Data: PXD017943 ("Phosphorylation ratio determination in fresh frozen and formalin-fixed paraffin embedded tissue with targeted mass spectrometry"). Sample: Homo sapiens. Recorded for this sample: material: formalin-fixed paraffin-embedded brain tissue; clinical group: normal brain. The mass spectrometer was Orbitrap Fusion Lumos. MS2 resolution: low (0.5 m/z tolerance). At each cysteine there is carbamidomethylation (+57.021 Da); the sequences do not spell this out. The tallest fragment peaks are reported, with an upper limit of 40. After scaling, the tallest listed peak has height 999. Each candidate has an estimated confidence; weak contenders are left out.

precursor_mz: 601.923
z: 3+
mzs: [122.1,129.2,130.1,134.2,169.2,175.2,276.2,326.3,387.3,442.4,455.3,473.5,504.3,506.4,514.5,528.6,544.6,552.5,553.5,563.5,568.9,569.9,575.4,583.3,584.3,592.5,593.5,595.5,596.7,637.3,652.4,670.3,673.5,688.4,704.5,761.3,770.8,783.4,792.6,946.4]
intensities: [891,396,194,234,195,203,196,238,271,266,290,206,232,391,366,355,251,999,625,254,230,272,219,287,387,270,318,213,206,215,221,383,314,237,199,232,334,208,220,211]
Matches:
  THSTSSSLGSGES[Phospho]PFSR 95%
Chemical formula: C70H111N22O32P
Taxon: Homo sapiens
Observed mass: 1802.747 Da
Residues whose order the peaks leave open: T1-S3, T4-S5, L8-G9, G11-E12, P14-S16
Marked peaks: 175.2 = y1 | 506.4 = y4 | 673.5 = y5 | 946.4 = y8 | 326.3 = b3 | 514.5 = b5 | 688.4 = b7 | 473.5 = b10²⁺ | 575.4 = y5-H3PO4 | 704.5 = y6-H3PO4 | 593.5 = y11-H2O²⁺ | 670.3 = b7-H2O | 783.4 = y15²⁺ or b8-H2O